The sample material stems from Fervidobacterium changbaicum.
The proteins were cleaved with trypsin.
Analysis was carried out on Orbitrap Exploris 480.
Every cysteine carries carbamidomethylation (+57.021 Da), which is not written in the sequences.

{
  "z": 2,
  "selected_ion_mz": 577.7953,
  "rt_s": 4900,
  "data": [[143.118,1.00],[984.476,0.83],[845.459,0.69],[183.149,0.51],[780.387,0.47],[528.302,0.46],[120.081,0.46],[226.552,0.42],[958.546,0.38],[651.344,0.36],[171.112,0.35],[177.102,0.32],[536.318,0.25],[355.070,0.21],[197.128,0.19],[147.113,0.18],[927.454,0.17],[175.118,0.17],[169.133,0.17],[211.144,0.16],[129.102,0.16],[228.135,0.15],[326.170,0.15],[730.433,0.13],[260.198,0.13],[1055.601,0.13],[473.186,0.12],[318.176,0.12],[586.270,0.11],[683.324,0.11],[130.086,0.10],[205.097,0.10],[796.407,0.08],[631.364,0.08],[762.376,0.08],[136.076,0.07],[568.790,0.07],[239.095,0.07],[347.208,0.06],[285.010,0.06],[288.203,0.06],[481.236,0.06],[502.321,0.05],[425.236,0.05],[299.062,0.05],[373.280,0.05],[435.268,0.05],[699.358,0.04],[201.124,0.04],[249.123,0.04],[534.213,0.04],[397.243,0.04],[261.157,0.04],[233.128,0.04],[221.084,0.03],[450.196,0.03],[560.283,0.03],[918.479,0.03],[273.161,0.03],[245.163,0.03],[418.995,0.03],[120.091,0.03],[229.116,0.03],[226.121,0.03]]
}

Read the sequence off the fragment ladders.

Given a precursor m/z of 577.7953 and a charge of 2+, the neutral mass equals 1153.576 Da.

Starting from water plus a proton (19.018), the y series reads from the C-terminus:
y1 175.118: +156.100 = R
y2 288.203: +113.085 = L/I
y3 435.268: +147.065 = F
y4 536.318: +101.050 = T
y5 651.344: +115.026 = D
y6 780.387: +129.043 = E
y7 927.454: +147.067 = F
y8 984.476: +57.022 = G
Last y ion to MH+: 170.11 = a gap that fits A + V, or G + L/I (order open)

b ladder, starting at 1.007 for a proton, read from the N-terminus:
b2 171.112: +170.105 = a gap that fits A + V, or G + L/I (order open)
b3 228.135: +57.023 = G

That gives <gap 170.105>GFEDTFLR; these steps do not settle the rest. I and L are not distinguished.

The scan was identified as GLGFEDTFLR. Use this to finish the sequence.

GL accounts for the 170.105 gap (calc. 170.106).
The whole peptide comes to 1153.577 Da, against 1153.576 measured.

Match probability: 0.99
Peak labels:
y(1): 175.118
y(2): 288.203
y(3): 435.268
y(4): 536.318
y(5): 651.344
y(6): 780.387
y(7): 927.454
y(8): 984.476
b(2): 171.112
b(3): 228.135
y(6)-H2O: 762.376
a(2): 143.118
parent-H2O^2: 568.790
internal-GF-CO: 177.102
internal-GF: 205.097
internal-TF: 249.123
internal-FL: 261.157
immonium F: 120.081
Probably mixed in: VPIDVEEILK [z=2] - y(1) 147.113, b(2) 197.128, y(2) 260.198, y(3) 373.280, b(4) 425.236, y(4) 502.321, y(5) 631.364, y(6) 730.433, y(7) 845.459, y(8) 958.546, y(9) 1055.601